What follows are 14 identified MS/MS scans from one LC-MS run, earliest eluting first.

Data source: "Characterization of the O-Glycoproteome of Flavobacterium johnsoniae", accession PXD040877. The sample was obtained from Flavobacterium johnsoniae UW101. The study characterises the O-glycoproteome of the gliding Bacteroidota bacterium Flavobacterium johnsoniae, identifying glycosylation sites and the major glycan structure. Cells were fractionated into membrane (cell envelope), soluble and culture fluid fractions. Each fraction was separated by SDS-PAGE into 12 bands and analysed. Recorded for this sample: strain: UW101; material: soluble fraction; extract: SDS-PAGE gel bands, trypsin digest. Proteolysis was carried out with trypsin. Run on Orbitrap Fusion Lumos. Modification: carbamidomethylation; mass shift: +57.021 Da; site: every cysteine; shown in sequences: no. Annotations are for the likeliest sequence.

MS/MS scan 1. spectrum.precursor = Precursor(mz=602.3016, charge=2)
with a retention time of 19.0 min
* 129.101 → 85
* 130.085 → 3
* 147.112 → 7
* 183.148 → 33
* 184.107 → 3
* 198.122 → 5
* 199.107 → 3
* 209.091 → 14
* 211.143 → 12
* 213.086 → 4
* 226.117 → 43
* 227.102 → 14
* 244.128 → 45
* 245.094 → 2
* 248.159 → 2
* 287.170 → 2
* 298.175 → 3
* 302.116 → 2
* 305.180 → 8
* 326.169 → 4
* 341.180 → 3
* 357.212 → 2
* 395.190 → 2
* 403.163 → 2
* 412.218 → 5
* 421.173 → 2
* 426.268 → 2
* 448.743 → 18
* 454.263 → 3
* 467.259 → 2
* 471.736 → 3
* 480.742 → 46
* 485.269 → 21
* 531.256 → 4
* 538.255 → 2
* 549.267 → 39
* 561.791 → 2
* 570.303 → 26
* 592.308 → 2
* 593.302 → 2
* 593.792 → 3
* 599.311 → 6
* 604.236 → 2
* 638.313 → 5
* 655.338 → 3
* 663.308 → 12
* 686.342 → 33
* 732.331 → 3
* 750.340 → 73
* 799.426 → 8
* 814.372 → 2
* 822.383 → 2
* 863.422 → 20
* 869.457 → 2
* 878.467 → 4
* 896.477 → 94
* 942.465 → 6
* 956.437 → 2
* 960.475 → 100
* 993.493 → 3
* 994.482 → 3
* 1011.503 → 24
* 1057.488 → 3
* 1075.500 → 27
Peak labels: {"y1": 147.112, "y2": 248.159, "y3": 305.180, "y5": 549.267, "y6": 663.308, "y7": 750.340, "y8": 863.422, "y9": 960.475, "y9²⁺": 480.742, "y10": 1075.500, "y10²⁺": 538.255, "b2": 244.128, "b3": 341.180, "b4": 454.263, "b6": 655.338, "b9": 956.437, "b10": 1057.488, "y1-H2O": 129.101, "y1-NH3": 130.085, "y3-H2O": 287.170, "y5-CH4SO": 485.269, "y5-H2O": 531.256, "y6-CH4SO": 599.311, "y7-CH4SO": 686.342, "y7-H2O": 732.331, "y8-CH4SO": 799.426, "y9-CH4SO": 896.477, "y9-H2O": 942.465, "y9-CH4SO²⁺": 448.743, "y9-H2O²⁺": 471.736, "y10-CH4SO": 1011.503, "b2-H2O": 226.117, "b2-NH3": 227.102, "b6-NH3": 638.313, "b10-CH4SO": 993.493, "a4": 426.268, "p-CH4SO²⁺": 570.303, "p-H2O²⁺": 593.302, "p-NH3²⁺": 593.792, "internal PI-CO": 183.148, "internal PI": 211.143, "internal DP": 213.086, "internal PM[+15.9949]": 245.094, "internal PIS": 298.175, "internal PM[+15.9949]G": 302.116, "internal DPI": 326.169, "internal PM[+15.9949]GT": 403.163, "internal PISN": 412.218}
Best match: KDPISNPM[+15.9949]GTK, probability 99%

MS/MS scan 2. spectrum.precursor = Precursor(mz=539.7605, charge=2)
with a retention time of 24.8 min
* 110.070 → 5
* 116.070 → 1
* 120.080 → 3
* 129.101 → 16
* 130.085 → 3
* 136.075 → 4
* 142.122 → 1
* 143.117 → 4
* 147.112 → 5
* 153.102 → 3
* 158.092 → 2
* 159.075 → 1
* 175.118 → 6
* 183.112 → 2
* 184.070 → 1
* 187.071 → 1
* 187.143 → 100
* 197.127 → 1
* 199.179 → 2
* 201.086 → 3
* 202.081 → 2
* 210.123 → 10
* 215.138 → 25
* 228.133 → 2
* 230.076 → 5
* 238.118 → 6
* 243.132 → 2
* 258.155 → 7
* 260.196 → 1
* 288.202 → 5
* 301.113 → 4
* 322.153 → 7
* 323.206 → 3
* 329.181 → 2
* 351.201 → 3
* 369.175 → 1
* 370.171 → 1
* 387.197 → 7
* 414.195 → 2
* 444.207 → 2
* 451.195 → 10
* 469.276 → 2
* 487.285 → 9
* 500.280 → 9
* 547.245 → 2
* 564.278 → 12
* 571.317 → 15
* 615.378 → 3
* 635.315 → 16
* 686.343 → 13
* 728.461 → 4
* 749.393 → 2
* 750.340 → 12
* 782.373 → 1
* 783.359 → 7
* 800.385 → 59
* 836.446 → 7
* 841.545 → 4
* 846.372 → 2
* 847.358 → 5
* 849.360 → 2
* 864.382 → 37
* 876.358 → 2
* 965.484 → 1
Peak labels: {"y1": 175.118, "y2": 322.153, "y3": 451.195, "y4": 564.278, "y5": 635.315, "y6": 750.340, "y7": 864.382, "b2": 215.138, "b3": 329.181, "b4": 444.207, "y1-NH3": 158.092, "y2-CH4SO": 258.155, "y3-CH4SO": 387.197, "y4-CH4SO": 500.280, "y5-CH4SO": 571.317, "y6-CH4SO": 686.343, "y7-CH4SO": 800.385, "y7-H2O": 846.372, "y7-NH3": 847.358, "b2-H2O": 197.127, "a2": 187.143, "internal DA-CO": 159.075, "internal DA": 187.071, "internal ND-CO": 202.081, "internal LN": 228.133, "internal ND": 230.076, "internal IE": 243.132, "internal NDA": 301.113, "internal LNDA": 414.195}
Best match: TLNDAIEM[+15.9949]R, probability 99%

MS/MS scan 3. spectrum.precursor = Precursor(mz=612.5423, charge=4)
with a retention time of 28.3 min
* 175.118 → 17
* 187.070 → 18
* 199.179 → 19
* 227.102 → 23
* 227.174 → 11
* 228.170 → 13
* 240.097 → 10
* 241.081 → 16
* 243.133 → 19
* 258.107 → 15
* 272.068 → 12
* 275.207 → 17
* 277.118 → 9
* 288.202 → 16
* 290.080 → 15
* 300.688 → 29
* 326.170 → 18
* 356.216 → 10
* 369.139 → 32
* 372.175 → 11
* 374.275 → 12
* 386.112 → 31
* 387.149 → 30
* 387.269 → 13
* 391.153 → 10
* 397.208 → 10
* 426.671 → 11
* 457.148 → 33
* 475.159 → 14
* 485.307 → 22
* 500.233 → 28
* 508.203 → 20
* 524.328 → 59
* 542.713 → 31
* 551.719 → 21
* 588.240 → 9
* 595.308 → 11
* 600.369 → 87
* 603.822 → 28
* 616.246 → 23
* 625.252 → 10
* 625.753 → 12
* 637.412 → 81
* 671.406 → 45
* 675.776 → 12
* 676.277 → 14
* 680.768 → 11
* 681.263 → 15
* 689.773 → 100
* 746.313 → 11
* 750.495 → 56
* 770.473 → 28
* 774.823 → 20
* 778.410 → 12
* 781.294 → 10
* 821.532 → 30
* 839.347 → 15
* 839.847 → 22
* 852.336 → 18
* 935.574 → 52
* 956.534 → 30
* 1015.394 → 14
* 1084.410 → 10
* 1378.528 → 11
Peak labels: {"y2": 275.207, "y3": 374.275, "y5": 600.369, "y5²⁺": 300.688, "y6": 671.406, "y7": 770.473, "y9": 956.534, "b7": 781.294, "b7²⁺": 391.153, "b8": 852.336, "b8²⁺": 426.671, "b9": 1015.394, "b9²⁺": 508.203, "b10²⁺": 551.719, "b11²⁺": 625.252, "b12": 1378.528, "b12²⁺": 689.773, "b13²⁺": 746.313, "b14²⁺": 774.823, "b15²⁺": 839.347, "y4-H2O": 485.307, "b10-H2O": 1084.410, "b10-H2O²⁺": 542.713, "b11-H2O²⁺": 616.246, "b12-H2O²⁺": 680.768, "b12-NH3²⁺": 681.263, "internal GE": 187.070, "internal PE": 227.102, "internal VK": 228.170, "internal EI": 243.133, "internal FE": 277.118, "internal PEV": 326.170, "internal EVAP": 397.208, "b11²⁺ 13C": 625.753, "b15²⁺ 13C": 839.847}
Best match: NGYHGDHAYSFEIGEVAPEVKK, probability 99%
Probable second peptide in the scan: ECNAIIHVLR/2 at m/z 612.83, with y1 175.118, y2 288.202, b2 290.080, y3 387.269, b4 475.159, y4 524.328, b5 588.240, y5 637.412, y6 750.495, y7 821.532, y8 935.574

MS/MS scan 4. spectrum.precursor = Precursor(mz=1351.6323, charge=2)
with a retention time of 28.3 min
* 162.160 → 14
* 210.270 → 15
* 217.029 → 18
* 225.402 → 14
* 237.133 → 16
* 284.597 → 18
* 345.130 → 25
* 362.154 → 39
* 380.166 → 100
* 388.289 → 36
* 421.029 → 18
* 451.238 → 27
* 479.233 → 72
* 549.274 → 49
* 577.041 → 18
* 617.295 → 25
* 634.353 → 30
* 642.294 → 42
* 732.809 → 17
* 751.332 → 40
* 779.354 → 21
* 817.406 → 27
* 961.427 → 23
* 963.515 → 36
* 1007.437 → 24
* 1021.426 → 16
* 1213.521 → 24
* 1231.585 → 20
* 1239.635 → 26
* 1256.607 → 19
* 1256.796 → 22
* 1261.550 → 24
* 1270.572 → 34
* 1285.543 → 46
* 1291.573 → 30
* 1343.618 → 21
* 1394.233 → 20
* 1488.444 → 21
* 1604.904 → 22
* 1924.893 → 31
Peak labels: {"y3": 388.289, "y5": 634.353, "y8": 963.515, "b3": 380.166, "b4": 479.233, "b5": 642.294, "b6": 779.354, "b9": 1007.437, "b11": 1291.573, "b3-H2O": 362.154, "b17-H2O²⁺": 961.427, "b21-NH3²⁺": 1213.521, "a4": 451.238, "internal HV": 237.133}
Best match: NQHVYHGGNFHGDYISLEMDKLK, probability 90%

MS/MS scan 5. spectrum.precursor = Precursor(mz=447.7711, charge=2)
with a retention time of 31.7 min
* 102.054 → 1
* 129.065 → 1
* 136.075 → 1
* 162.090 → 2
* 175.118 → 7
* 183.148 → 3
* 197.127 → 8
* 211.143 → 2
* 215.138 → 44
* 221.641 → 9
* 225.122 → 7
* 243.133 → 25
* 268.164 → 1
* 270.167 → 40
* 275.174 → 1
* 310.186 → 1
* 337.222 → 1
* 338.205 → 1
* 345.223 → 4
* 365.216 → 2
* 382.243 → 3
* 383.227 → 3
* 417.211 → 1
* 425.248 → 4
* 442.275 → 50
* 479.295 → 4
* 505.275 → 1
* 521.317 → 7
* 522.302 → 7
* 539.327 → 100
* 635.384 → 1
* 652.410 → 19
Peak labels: {"y1": 175.118, "y3": 345.223, "y4": 442.275, "y4²⁺": 221.641, "y5": 539.327, "y5²⁺": 270.167, "y6": 652.410, "b2": 243.133, "y4-NH3": 425.248, "y5-NH3": 522.302, "y6-NH3": 635.384, "b2-H2O": 225.122, "b3-H2O": 338.205, "a1": 102.054, "a2": 215.138, "internal LP-CO": 183.148, "internal LP": 211.143, "internal PGI": 268.164, "internal LPPG": 365.216}
Best match: ELLPPGIR, probability 99%

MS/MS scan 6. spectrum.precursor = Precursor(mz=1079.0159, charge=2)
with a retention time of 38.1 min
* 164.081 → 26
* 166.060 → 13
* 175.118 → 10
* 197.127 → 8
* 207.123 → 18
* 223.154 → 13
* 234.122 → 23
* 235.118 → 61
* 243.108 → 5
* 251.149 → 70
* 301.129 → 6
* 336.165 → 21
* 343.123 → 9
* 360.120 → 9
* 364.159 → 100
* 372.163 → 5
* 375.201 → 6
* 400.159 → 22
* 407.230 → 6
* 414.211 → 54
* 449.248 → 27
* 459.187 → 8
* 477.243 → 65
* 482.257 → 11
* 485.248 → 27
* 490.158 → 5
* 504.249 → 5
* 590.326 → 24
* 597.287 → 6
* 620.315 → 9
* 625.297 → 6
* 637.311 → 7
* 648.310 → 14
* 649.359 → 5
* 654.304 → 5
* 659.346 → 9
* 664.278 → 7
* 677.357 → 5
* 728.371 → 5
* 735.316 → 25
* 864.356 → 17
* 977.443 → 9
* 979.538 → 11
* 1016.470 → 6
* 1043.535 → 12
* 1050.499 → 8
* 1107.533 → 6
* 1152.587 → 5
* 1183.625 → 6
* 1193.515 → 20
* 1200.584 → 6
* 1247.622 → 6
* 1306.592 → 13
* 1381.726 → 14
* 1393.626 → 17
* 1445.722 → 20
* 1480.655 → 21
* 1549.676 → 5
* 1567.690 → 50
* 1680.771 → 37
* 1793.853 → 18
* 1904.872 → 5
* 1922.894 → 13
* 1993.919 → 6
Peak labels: {"y3": 407.230, "y5": 649.359, "y9": 1107.533, "b2": 251.149, "b3": 414.211, "b4": 485.248, "b5": 648.310, "b9": 1050.499, "y9-CH4SO": 1043.535, "y11-CH4SO": 1247.622, "y13-CH4SO": 1445.722, "a2": 223.154, "a5": 620.315}
Best match: LHYAYPTGFPM[+15.9949]DVLELM[+15.9949]K, probability 90%

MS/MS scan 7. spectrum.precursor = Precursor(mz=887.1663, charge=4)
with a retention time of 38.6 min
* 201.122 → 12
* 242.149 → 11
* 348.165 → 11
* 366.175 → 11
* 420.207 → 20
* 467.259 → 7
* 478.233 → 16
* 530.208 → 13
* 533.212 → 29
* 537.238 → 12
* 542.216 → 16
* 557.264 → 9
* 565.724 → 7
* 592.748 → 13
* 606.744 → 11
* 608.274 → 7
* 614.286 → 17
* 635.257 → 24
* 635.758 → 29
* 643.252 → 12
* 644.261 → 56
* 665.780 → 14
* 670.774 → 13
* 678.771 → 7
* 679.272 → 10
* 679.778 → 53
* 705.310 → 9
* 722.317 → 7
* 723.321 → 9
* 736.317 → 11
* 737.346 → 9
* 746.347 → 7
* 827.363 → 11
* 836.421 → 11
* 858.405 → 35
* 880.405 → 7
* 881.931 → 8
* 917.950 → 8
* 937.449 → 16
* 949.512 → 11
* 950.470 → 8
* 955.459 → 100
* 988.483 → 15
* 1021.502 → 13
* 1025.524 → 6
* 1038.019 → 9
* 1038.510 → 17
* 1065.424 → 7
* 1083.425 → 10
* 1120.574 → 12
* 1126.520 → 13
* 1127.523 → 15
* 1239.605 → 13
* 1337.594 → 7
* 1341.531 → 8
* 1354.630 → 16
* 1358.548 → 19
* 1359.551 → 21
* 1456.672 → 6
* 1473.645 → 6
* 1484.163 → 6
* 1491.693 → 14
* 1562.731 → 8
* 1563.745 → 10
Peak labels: {"y4": 420.207, "y5": 557.264, "y6": 614.286, "y8": 858.405, "y9": 955.459, "y9²⁺": 478.233, "y11": 1126.520, "y12": 1239.605, "y13": 1354.630, "y14": 1491.693, "y14²⁺": 746.347, "y15": 1562.731, "y17²⁺": 881.931, "y20²⁺": 988.483, "y21²⁺": 1038.019, "b3": 366.175, "b6": 723.321, "b9": 1083.425, "b9²⁺": 542.216, "b11²⁺": 644.261, "b12": 1358.548, "b12²⁺": 679.778, "b13²⁺": 736.317, "y9-H2O": 937.449, "y13-NH3": 1337.594, "y14-H2O²⁺": 737.346, "b3-H2O": 348.165, "b6-H2O": 705.310, "b9-H2O": 1065.424, "b9-H2O²⁺": 533.212, "b10-H2O²⁺": 606.744, "b11-H2O²⁺": 635.257, "b12-NH3": 1341.531, "b12-H2O²⁺": 670.774, "a2": 201.122, "internal GAI": 242.149, "b11-H2O²⁺ 13C": 635.758, "y11 13C": 1127.523, "b12 13C": 1359.551, "y15 13C": 1563.745}
Best match: EVHGYHMNDFGAIVAAASLAHDIGNPPFGHSGEK, probability 99%

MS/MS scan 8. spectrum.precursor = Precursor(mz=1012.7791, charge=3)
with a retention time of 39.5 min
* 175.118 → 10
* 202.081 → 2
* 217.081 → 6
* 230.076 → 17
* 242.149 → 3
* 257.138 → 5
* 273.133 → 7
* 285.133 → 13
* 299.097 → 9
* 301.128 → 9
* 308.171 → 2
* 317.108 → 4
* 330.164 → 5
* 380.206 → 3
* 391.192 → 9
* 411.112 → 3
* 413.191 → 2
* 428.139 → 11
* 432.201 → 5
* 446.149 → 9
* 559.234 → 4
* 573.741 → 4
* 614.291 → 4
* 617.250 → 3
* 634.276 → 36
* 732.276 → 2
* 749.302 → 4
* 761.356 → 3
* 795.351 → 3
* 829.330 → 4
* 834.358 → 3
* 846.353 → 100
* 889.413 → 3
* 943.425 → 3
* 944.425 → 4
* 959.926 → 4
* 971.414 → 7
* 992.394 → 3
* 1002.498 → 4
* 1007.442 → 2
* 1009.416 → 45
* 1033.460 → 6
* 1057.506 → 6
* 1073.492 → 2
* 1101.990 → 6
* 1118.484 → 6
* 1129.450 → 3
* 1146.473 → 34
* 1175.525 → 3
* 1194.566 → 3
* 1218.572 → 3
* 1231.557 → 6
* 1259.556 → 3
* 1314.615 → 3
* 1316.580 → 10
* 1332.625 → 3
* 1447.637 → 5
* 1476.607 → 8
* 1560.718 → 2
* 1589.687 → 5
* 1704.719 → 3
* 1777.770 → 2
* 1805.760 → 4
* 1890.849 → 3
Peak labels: {"y1": 175.118, "y3": 391.192, "y5": 634.276, "y6": 749.302, "y7": 846.353, "y8": 1009.416, "y9": 1146.473, "y9²⁺": 573.741, "y10": 1259.556, "y11": 1316.580, "y12": 1476.607, "y13": 1589.687, "y13²⁺": 795.351, "y14": 1704.719, "y15": 1805.760, "y16²⁺": 959.926, "y17²⁺": 1033.460, "y18²⁺": 1101.990, "y19²⁺": 1175.525, "b2": 230.076, "b3": 317.108, "b4": 446.149, "b5": 559.234, "b7": 834.358, "b8": 971.414, "b9": 1118.484, "b10": 1231.557, "b11": 1332.625, "b12": 1447.637, "b13": 1560.718, "b15": 1777.770, "b16": 1890.849, "y5-NH3": 617.250, "y6-NH3": 732.276, "y7-NH3": 829.330, "y8-NH3": 992.394, "y9-NH3": 1129.450, "b3-H2O": 299.097, "b4-H2O": 428.139, "b11-H2O": 1314.615, "a2": 202.081, "a8": 943.425, "internal SE": 217.081, "internal LQ": 242.149, "internal FH-CO": 257.138, "internal HY-CO": 273.133, "internal FH": 285.133, "internal HY": 301.128, "internal GIH": 308.171, "internal SEL": 330.164, "internal QFH": 413.191, "internal FHF": 432.201, "a8 13C": 944.425}
Best match: NDSELQFHFLTDLCGIHYPDNESER, probability 99%

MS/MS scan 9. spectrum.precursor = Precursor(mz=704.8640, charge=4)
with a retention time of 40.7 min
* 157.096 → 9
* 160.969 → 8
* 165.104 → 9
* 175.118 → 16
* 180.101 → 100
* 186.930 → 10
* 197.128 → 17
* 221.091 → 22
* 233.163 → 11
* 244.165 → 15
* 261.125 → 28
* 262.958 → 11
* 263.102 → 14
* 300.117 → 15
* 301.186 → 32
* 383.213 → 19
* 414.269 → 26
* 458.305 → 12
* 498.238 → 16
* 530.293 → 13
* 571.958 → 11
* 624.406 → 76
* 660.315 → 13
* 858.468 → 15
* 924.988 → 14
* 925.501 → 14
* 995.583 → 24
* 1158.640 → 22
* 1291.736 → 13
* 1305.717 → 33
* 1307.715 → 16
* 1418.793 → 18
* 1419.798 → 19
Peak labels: {"y2": 244.165, "y3": 301.186, "y4": 414.269, "y6": 624.406, "y9": 995.583, "y10": 1158.640, "y11": 1305.717, "y12": 1418.793, "b2": 261.125, "y15-NH3²⁺": 858.468, "b2-CH4SO": 197.128, "b5-CH4SO": 530.293, "internal YG": 221.091, "internal FD": 263.102, "y12 13C": 1419.798}
Best match: LM[+15.9949]YGLFDLDEGKIFYNEKPILGPK, probability 90%

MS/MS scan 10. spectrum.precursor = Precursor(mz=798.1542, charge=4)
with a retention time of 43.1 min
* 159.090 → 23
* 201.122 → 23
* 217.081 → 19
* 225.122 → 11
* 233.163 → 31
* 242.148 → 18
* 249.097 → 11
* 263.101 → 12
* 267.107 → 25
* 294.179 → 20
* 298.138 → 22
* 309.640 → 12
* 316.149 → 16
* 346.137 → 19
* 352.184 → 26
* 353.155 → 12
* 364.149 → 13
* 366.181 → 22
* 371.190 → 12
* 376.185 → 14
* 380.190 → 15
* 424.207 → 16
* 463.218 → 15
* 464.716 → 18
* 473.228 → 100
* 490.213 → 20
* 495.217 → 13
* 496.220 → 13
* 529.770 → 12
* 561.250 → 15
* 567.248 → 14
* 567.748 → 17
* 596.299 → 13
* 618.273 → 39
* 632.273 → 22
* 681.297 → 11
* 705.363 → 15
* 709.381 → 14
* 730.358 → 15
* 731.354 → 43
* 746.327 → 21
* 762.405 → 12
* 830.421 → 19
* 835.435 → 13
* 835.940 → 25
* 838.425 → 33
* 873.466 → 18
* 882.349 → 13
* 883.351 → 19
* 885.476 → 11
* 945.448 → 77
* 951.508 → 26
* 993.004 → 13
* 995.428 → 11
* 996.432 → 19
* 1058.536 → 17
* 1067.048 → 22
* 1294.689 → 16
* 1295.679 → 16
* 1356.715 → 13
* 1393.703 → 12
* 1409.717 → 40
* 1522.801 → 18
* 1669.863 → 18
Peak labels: {"y2": 294.179, "y5": 596.299, "y6": 709.381, "y7": 838.425, "y8": 951.508, "y11": 1294.689, "y12": 1409.717, "y12²⁺": 705.363, "y13": 1522.801, "y14": 1669.863, "y14²⁺": 835.435, "y17²⁺": 993.004, "b3": 353.155, "b4": 490.213, "b5": 561.250, "b6": 618.273, "b6²⁺": 309.640, "b7": 731.354, "b7²⁺": 366.181, "b8": 830.421, "b9": 945.448, "b9²⁺": 473.228, "b10": 1058.536, "b10²⁺": 529.770, "b9-NH3²⁺": 464.716, "internal TV": 201.122, "internal DT": 217.081, "internal AGI": 242.148, "internal FD": 263.101, "internal DTV-H2O": 298.138, "internal DTV": 316.149, "internal FDT-H2O": 346.137, "internal FDT": 364.149, "internal DLF": 376.185, "internal FDTV": 463.218, "y14²⁺ 13C": 835.940}
Best match: TNHHAGIVDLFDTVFIDTNKIELNSTFK, probability 99%

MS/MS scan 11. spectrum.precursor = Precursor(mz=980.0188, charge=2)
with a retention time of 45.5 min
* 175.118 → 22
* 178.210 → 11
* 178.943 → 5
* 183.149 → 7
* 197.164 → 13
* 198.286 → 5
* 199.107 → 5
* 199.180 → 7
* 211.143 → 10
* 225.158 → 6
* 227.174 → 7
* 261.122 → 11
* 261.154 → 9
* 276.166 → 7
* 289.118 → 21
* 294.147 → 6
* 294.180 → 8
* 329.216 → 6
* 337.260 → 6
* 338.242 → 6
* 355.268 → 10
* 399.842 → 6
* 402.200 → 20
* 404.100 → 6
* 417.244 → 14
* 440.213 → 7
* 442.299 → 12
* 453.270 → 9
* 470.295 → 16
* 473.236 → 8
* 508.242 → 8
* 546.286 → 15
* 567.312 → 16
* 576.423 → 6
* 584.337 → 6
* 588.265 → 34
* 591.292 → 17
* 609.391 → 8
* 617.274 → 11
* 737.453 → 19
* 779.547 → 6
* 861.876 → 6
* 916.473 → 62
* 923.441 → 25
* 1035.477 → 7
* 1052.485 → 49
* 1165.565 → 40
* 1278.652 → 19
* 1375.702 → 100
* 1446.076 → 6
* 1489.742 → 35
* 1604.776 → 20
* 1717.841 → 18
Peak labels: {"y1": 175.118, "y3": 417.244, "y4": 546.286, "y7": 923.441, "y8": 1052.485, "y9": 1165.565, "y10": 1278.652, "y11": 1375.702, "y12": 1489.742, "y13": 1604.776, "y14": 1717.841, "b3": 355.268, "b4": 470.295, "b5": 584.337, "b2-NH3": 225.158, "b3-H2O": 337.260, "b3-NH3": 338.242, "b4-NH3": 453.270, "b5-NH3": 567.312, "a4": 442.299, "internal PL-CO": 183.149, "internal LL-CO": 199.180, "internal PL": 211.143, "internal LL": 227.174, "internal LDNP": 440.213}
Best match: KLLDNPLIETFEELER, probability 99%

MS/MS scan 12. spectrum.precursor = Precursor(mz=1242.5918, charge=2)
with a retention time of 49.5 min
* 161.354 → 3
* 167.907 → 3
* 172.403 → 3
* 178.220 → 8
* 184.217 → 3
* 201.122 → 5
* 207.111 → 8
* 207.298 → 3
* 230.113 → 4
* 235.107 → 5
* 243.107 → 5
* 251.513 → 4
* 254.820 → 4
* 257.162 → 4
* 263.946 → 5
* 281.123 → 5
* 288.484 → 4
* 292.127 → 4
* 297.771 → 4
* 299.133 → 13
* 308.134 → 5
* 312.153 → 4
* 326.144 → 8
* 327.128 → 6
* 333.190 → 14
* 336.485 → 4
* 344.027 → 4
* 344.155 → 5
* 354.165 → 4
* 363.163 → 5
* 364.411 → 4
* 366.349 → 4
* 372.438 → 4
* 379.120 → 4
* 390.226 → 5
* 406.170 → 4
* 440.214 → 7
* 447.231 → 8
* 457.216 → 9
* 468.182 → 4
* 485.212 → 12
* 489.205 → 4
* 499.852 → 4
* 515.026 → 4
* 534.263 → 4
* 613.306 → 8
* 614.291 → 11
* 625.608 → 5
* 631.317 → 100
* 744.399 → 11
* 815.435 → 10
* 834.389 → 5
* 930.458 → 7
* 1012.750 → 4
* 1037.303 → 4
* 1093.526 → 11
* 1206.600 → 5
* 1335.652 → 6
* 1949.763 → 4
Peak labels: {"y2": 333.190, "y3": 447.231, "y4": 534.263, "y5": 631.317, "y6": 744.399, "y7": 815.435, "y8": 930.458, "y9": 1093.526, "y10": 1206.600, "y11": 1335.652, "b2": 235.107, "b3": 363.163, "y5-H2O": 613.306, "y5-NH3": 614.291, "a2": 207.111, "internal SL": 201.122, "internal QN": 243.107, "internal PSN-H2O": 281.123, "internal YQ": 292.127, "internal PSN": 299.133, "internal QNT-H2O": 326.144, "internal QNT": 344.155, "internal YQN": 406.170, "internal PSNW": 485.212}
Best match: AYQNTLESLEEIYDALPSNWK, probability 99%

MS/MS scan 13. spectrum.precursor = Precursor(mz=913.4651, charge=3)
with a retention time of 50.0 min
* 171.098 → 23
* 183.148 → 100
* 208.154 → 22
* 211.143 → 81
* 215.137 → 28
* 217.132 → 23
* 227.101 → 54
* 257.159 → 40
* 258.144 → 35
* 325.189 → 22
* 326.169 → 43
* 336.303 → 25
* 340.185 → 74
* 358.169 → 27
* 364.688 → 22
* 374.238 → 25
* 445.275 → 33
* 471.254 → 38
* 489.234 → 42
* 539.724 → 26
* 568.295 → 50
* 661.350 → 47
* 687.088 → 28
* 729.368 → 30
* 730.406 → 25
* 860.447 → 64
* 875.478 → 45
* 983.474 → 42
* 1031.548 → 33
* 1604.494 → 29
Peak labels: {"y3": 374.238, "y4": 445.275, "y6": 661.350, "y8": 875.478, "b3": 358.169, "b4": 471.254, "b7": 860.447, "y2-H2O": 257.159, "y2-NH3": 258.144, "internal PLE": 340.185, "internal PLELD": 568.295}
Best match: DNKLEFIPLELDFGTMTLTDAVQK, probability 90%

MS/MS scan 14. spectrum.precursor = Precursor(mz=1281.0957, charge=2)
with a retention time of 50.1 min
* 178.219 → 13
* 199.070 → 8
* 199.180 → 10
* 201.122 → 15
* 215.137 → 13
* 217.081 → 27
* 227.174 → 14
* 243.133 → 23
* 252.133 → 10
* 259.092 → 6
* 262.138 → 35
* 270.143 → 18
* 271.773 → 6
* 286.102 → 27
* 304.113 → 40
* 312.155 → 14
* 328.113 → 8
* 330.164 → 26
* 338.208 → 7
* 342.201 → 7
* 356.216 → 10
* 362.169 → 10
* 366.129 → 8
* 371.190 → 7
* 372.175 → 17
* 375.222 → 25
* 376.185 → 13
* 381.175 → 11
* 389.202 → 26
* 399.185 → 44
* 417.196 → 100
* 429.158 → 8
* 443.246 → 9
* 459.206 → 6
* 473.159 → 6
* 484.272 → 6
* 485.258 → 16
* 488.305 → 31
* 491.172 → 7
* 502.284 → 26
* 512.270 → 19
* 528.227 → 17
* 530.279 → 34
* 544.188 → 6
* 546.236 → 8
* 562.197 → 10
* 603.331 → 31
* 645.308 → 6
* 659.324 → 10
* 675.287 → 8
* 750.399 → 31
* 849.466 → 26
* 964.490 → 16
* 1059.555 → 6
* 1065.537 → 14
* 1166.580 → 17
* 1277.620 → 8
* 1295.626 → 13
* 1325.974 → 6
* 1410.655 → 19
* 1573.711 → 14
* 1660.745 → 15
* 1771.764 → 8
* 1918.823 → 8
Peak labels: {"y2": 262.138, "y3": 375.222, "y4": 488.305, "y5": 603.331, "y6": 750.399, "y7": 849.466, "y8": 964.490, "y9": 1065.537, "y10": 1166.580, "y11": 1295.626, "y12": 1410.655, "y13": 1573.711, "y14": 1660.745, "y16": 1918.823, "b2": 201.122, "b4": 417.196, "b5": 530.279, "y11-H2O": 1277.620, "y15-H2O": 1771.764, "b3-H2O": 270.143, "b4-H2O": 399.185, "b5-H2O": 512.270, "a4": 389.202, "a5": 502.284, "internal SE-H2O": 199.070, "internal II-CO": 199.180, "internal EI-CO": 215.137, "internal SE": 217.081, "internal II": 227.174, "internal EI": 243.133, "internal EE": 259.092, "internal SSE-H2O": 286.102, "internal SSE": 304.113, "internal SEI-H2O": 312.155, "internal SEI": 330.164, "internal EII-H2O": 338.208, "internal DLL": 342.201, "internal EII": 356.216, "internal DVF": 362.169, "internal SYD": 366.129, "internal IEE": 372.175, "internal FDL": 376.185, "internal SEII": 443.246, "internal IEES": 459.206, "internal EIIE": 485.258}
Best match: ISSEIIEESYDETTDVFDLLDK, probability 99%